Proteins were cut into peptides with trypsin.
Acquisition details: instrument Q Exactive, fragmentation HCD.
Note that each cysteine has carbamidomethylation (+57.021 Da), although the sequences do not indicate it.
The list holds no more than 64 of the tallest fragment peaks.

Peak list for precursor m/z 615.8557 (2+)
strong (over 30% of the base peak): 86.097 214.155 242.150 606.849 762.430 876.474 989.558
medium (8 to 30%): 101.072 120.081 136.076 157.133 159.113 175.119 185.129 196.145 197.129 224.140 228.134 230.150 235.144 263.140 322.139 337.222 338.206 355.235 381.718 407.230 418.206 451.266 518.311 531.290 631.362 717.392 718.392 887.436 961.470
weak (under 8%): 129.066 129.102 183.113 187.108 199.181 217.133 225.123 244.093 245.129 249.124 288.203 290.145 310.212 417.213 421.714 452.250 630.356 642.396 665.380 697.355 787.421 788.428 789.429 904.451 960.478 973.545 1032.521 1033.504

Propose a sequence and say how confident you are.
QLLNPFPVFR - 0.99

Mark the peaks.
86.097 = imm L/I; 101.072 = a1; 120.081 = imm F; 175.119 = y1; 197.129 = int(PV); 214.155 = a2; 217.133 = int(PF-CO); 224.140 = b2-H2O; 225.123 = b2-NH3; 228.134 = int(LN); 242.150 = b2; 245.129 = int(PF); 337.222 = b3-H2O; 338.206 = b3-NH3; 355.235 = b3; 381.718 = y6^2+; 451.266 = b4-H2O; 452.250 = b4-NH3; 518.311 = y4; 606.849 = prec-H2O^2+; 665.380 = y5; 762.430 = y6; 876.474 = y7; 989.558 = y8
Another precursor seems to contribute: YVSYALLAGDASVLQDR (3+), giving 263.140 = b2; 290.145 = y2; 418.206 = y3; 531.290 = y4; 630.356 = y5; 697.355 = b6; 717.392 = y6; 788.428 = y7; 960.478 = y9